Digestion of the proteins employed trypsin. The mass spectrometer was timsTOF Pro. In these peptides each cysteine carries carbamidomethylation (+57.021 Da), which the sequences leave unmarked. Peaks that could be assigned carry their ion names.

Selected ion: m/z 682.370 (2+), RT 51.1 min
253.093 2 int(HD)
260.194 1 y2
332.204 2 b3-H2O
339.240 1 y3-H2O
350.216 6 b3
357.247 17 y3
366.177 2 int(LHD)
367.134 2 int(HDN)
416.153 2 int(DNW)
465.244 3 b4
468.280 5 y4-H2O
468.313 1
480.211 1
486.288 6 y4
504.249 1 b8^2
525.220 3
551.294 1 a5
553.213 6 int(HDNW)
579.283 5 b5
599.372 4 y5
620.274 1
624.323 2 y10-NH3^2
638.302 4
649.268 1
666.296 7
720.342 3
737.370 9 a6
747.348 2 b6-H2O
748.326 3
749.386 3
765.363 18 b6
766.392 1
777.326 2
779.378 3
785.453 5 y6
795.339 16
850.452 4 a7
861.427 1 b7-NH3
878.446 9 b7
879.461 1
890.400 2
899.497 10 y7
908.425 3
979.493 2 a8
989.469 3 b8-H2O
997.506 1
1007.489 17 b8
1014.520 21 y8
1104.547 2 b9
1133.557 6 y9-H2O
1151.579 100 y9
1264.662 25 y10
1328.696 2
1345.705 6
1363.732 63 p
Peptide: VLHDNWIEPLK [0.99]
Elemental formula: C64H98N16O17 | Calculated monoisotopic mass: 1362.7296 Da | Cleavages seen: 9 of 10 | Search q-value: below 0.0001 | Order not shown by the fragments: L10-K11